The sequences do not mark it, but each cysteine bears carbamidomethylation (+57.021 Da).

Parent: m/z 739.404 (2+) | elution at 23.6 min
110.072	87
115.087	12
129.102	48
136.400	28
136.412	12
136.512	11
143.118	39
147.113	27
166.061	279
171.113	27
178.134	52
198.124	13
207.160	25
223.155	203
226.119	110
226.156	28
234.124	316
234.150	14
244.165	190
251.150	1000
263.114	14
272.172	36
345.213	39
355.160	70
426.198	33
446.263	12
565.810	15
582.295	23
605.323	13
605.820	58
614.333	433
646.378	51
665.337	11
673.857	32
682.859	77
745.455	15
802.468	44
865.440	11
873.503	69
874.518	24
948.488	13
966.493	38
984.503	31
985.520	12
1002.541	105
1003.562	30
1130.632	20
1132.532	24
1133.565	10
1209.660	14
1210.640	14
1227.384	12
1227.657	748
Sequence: LHPQEAGVSLTTPK
Probability correct: 99%
PTMs: none
Formula: C65H108N18O21
Intensity explained: 76%
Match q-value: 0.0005
Organism: Psylliodes chrysocephalus
Identified fragments:
- 251.150: b2
- 1227.657: y12
- 614.333: y12++
- 223.155: a2
- 244.165: y2
- 226.119: PQ internal
- 1002.541: y10
- 110.072: imm. H
- 682.859: y13++
- 355.160: PQE internal
- 873.503: y9
- 605.820: y12-NH3++
- 646.378: y6
- 129.102: y1-H2O
- 802.468: y8
- 345.213: y3
- 426.198: PQEA internal
- 673.857: y13-H2O++
- 226.156: y2-H2O
- 147.113: y1
- 565.810: y11++
- 1209.660: y12-H2O
- 1210.640: y12-NH3
- 198.124: PQ-CO internal
- 605.323: y12-H2O++
- 985.520: y10-NH3
- 446.263: y4

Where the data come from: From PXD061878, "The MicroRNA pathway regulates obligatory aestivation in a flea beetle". The sample material stems from Psylliodes chrysocephalus. Digestion of the proteins employed trypsin. Measured on Q Exactive (HCD).